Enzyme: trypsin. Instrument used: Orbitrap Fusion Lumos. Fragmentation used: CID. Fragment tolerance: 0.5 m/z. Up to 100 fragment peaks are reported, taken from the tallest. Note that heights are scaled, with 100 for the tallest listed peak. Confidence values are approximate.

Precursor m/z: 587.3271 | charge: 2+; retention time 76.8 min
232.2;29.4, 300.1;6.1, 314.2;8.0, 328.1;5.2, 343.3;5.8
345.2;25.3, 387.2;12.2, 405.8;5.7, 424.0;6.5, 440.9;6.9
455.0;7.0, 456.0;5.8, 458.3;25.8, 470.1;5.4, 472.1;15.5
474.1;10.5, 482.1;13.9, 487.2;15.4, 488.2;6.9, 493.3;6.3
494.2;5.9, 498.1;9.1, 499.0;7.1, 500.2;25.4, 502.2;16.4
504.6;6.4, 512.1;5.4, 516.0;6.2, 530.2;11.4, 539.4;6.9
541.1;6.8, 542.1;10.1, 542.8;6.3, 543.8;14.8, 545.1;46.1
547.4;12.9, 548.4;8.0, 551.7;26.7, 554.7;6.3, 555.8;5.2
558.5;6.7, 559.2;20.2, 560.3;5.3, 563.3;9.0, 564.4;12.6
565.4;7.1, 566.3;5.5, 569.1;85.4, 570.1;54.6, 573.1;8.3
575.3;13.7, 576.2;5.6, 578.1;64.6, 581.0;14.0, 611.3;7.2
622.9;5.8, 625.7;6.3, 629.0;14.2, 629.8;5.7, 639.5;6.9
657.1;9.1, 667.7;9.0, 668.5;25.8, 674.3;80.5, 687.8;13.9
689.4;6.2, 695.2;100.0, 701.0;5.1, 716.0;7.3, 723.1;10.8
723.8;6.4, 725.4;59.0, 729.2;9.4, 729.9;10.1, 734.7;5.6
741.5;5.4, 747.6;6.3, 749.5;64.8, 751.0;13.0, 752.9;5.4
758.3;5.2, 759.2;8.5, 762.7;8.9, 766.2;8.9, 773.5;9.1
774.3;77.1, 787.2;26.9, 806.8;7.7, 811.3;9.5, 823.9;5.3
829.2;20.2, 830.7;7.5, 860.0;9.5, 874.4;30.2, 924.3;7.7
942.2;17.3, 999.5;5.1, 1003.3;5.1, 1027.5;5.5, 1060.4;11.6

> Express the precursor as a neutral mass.
Multiplying (m/z − 1.00728) by 2 gives a neutral mass of 1172.640 Da.

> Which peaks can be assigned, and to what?
232.2	y_2+ +GR
345.2	y_3+ +I
458.3	y_4+ +L
545.1	y_5+ +S
674.3	y_6+ +E
787.2	y_7+ +L
874.4	y_8+ +S
1003.3	y_9+ +E
502.2	y_9++
1060.4	y_10+ +G
300.1	b_3+ +LGE
387.2	b_4+ +S
500.2	b_5+ +L
629.0	b_6+ +E
829.2	b_8+ +SL
942.2	b_9+ +I
999.5	b_10+ +G
328.1	y_3-NH3+
482.1	b_5-H2O+
611.3	b_6-H2O+
811.3	b_8-H2O+
924.3	b_9-H2O+
578.1	parent-H2O++

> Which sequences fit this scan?
LGESLESLIGR (confidence 99%)

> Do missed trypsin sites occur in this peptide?
There are none.

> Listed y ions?
y2, y3, y4, y5, y6, y7, y8, y9 and y10.